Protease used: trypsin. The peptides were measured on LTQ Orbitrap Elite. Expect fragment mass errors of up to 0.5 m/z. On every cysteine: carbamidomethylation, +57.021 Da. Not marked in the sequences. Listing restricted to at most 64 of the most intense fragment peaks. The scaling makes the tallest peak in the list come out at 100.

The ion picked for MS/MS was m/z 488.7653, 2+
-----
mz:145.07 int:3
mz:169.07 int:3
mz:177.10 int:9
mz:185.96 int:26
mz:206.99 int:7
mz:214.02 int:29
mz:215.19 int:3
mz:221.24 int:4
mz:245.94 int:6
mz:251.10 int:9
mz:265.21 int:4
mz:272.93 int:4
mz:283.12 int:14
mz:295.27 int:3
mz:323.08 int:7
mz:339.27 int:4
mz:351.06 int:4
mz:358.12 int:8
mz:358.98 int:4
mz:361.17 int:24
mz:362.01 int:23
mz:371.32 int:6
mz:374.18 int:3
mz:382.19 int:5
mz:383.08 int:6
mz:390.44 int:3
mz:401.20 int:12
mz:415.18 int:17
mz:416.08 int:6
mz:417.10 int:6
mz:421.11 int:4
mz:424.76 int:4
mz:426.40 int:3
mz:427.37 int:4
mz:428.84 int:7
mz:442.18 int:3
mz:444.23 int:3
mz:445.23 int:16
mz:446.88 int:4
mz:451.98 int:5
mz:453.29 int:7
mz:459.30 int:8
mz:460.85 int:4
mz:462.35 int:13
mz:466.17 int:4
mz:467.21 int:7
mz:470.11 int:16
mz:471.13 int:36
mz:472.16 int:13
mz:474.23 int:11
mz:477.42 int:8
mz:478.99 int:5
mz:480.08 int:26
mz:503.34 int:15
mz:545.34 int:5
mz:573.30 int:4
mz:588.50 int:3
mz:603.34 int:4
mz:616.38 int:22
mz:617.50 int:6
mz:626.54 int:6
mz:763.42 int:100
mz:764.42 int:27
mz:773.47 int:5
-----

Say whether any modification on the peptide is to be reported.
Nope.

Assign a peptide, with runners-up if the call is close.
NVFIEQAR
Confidence in the match: near certain

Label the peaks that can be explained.
374.18 y3, 503.34 y4, 616.38 y5, 763.42 y6, 214.02 b2, 361.17 b3, 474.23 b4, 603.34 b5, 480.08 precursor-H2O++, 617.50 y5 isotope, 764.42 y6 isotope

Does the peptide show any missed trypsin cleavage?
Zero.